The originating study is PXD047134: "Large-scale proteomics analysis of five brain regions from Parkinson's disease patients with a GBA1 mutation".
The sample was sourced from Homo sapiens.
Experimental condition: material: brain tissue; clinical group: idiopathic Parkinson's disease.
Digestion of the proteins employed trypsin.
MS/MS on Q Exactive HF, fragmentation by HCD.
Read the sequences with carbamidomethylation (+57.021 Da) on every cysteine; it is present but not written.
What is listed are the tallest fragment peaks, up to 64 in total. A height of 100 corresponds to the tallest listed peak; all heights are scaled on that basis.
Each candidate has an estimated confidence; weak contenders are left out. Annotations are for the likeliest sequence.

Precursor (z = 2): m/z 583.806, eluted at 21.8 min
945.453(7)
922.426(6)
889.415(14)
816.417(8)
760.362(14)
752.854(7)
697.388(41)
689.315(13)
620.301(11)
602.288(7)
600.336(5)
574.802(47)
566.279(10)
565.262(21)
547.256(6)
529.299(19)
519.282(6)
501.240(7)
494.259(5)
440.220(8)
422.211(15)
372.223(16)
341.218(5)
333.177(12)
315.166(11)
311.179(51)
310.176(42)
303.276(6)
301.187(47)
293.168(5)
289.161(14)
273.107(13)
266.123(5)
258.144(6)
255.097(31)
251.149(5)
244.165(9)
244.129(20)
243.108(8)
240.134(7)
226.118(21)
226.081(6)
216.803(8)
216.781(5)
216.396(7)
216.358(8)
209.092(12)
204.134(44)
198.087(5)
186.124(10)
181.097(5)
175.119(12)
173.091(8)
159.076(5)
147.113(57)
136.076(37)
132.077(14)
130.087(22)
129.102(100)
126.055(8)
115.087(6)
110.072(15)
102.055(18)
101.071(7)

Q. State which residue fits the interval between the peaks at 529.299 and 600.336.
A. The spacing comes out at 71.037. That corresponds to alanine (A), residue mass 71.037.

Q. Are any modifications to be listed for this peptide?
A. No, there is none to report.

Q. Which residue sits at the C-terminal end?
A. Lysine [K].

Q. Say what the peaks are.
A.
* 102.055 = a1
* 129.102 = y1-18
* 130.087 = y1-17
* 147.113 = y1
* 186.124 = y2-18
* 204.134 = y2
* 209.092 = b2-18
* 315.166 = y3-18
* 333.177 = y3
* 494.259 = int PAPVE
* 519.282 = y10(2+)
* 529.299 = y5
* 574.802 = parent-18(2+)
* 600.336 = y6
* 620.301 = b6-18
* 697.388 = y7

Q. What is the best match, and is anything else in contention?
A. EPDKPAPVEGK
Assignment confidence: 99%